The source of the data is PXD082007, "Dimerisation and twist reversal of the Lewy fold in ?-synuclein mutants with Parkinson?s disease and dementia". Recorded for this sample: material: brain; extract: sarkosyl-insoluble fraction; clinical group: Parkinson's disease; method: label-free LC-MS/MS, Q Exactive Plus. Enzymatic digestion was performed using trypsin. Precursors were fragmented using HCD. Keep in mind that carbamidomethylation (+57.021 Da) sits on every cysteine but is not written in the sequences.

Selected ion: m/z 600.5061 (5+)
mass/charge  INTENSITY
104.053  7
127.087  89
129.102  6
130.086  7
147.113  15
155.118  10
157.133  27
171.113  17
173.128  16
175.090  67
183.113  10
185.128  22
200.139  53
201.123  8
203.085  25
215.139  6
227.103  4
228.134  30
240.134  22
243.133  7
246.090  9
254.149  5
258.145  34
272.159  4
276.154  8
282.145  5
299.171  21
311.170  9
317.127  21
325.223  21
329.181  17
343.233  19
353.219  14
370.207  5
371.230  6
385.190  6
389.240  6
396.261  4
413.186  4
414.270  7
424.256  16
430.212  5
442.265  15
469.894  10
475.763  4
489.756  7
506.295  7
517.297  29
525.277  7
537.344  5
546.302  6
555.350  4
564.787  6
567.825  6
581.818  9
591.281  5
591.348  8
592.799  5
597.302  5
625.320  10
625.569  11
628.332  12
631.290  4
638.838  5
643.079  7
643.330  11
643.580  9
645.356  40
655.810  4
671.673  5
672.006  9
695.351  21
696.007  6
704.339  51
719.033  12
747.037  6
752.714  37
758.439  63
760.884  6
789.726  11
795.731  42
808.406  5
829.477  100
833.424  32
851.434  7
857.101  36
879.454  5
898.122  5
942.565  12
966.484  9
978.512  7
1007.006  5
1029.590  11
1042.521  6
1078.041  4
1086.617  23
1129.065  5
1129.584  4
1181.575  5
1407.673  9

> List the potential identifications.
  AMNLALETAAAQRHLPESQSSSVRTSDK - confident

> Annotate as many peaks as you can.
| m/z | ion |
|---|---|
| 147.113 | y1 |
| 175.090 | y3^2+ |
| 879.454 | y8 |
| 966.484 | y9 |
| 1181.575 | y11 |
| 655.810 | y12^2+ |
| 1407.673 | y13 |
| 704.339 | y13^2+ |
| 469.894 | y13^3+ |
| 760.884 | y14^2+ |
| 1007.006 | y18^2+ |
| 671.673 | y18^3+ |
| 1042.521 | y19^2+ |
| 695.351 | y19^3+ |
| 1078.041 | y20^2+ |
| 719.033 | y20^3+ |
| 752.714 | y21^3+ |
| 795.731 | y22^3+ |
| 833.424 | y23^3+ |
| 857.101 | y24^3+ |
| 203.085 | b2 |
| 317.127 | b3 |
| 430.212 | b4 |
| 129.102 | y1-18 |
| 130.086 | y1-17 |
| 413.186 | b4-17 |
| 597.302 | b6-17 |
| 299.171 | int NLA |
| 104.053 | M immonium |
| 672.006 | y18^3+ isotope |

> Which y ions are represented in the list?
y1, y3, y8, y9, y11, y12, y13, y14, y18, y19, y20, y21, y22, y23 and y24.

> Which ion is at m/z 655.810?
The ion y12^2+ accounts for m/z 655.810: the last 12 residues (ESQSSSVRTSDK), charge 2+.

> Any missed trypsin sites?
2: after R13 and R24.

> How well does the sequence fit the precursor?
From the calculated m/z, 600.5060, an error of +0.1 ppm follows.